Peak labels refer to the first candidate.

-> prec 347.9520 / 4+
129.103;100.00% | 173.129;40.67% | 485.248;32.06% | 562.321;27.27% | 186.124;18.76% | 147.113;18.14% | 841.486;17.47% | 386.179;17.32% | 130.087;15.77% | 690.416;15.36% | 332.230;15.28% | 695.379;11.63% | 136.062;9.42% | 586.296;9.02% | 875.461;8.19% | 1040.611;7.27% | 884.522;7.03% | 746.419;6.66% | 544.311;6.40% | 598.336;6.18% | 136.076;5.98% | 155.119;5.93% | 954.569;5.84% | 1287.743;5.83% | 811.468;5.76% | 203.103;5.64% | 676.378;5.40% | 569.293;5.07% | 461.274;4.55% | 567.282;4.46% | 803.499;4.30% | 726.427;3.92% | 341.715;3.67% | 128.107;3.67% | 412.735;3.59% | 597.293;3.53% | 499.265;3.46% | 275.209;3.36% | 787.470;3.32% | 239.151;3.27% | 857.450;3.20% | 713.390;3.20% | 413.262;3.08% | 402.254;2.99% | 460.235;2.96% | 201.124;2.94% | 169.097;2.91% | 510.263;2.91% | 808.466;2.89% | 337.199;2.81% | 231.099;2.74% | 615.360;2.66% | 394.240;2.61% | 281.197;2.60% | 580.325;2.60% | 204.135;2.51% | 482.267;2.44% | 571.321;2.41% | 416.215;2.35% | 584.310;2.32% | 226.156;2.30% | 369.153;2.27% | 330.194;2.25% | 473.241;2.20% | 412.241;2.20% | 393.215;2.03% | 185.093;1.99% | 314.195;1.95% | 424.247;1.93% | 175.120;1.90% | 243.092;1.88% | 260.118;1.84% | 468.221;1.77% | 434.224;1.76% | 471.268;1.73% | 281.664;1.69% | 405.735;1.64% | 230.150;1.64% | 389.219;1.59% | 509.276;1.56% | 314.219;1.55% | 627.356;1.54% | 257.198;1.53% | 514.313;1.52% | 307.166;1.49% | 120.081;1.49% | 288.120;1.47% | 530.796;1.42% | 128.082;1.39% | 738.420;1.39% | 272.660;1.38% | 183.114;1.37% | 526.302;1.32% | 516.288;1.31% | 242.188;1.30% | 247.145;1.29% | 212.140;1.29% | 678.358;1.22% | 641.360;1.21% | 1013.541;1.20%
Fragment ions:
m/z 147.113: y1
m/z 275.209: y2
m/z 332.230: y3
m/z 461.274: y4
m/z 562.321: y5
m/z 281.664: y5^2
m/z 690.416: y6
m/z 803.499: y7
m/z 402.254: y7^2
m/z 1287.743: y11
m/z 201.124: b2
m/z 471.268: b4
m/z 586.296: b5
m/z 129.103: y1-H2O
m/z 130.087: y1-NH3
m/z 257.198: y2-H2O
m/z 314.219: y3-H2O
m/z 544.311: y5-H2O
m/z 272.660: y5-H2O^2
m/z 337.199: y6-NH3^2
m/z 183.114: b2-H2O
m/z 173.129: a2
m/z 288.120: int(TEG)
m/z 386.179: int(RND)
m/z 416.215: int(KTEG)
m/z 485.248: int(VRND)
m/z 499.265: int(RNDL)
Best candidate: TVRNDLKTEGKK
Conf.: 0.99
Modified residues: none
Mass error: +0.4 ppm
Backbone bonds with an ion: 10 of 11
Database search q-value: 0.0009
Source protein: Ataxin-3 (ATXN3, P54252)
Organism: Homo sapiens
Precursor neutral mass: 1387.779 Da
Residues the ladder does not order: R3-N4

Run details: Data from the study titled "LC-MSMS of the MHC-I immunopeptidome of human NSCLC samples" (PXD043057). Organism: Homo sapiens. Sample conditions: material: lung tumor tissue; clinical group: non-small cell lung carcinoma; extract: MHC class I immunoprecipitation (W6/32), eluted peptides. These peptides were analyzed without prior protease digestion. What were the spectra measured on? orbitrap.